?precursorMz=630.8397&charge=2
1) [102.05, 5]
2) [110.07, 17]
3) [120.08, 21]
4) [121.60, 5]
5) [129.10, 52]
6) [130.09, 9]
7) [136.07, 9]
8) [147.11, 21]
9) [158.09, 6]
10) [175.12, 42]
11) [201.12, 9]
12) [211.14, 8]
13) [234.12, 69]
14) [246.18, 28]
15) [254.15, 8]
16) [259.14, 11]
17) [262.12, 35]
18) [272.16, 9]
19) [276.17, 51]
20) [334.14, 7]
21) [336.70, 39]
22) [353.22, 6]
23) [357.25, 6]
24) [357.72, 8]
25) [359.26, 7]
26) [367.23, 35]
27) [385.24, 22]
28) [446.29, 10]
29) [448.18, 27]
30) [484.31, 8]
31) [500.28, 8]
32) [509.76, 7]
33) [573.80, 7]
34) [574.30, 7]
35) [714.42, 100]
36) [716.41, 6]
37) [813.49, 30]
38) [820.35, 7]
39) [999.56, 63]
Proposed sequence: NFGEVPSQVKR, probability 90%
Modified residues: none
Elemental formula: C55H89N17O17
Theoretical neutral mass: 1259.6622 Da
Mass error: +2.1 ppm
Share of listed intensity explained: 51%
Bond coverage: 4 of 10
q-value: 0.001
Residues the ladder does not order: N1-F2, G3-E4, P6-K10
Peaks accounted for: 102.05 Imm-E, 120.08 Imm-F, 158.09 y1-NH3, 175.12 y1, 234.12 a2, 262.12 b2, 334.14 int(FGE), 357.72 y6++, 448.18 b4, 500.28 y9++, 714.42 y6, 813.49 y7, 999.56 y9

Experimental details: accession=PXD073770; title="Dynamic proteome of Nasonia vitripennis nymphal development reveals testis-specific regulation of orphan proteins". The material is from Nasonia vitripennis. Digestion was done with trypsin. Mass spectrometer used: Q Exactive HF.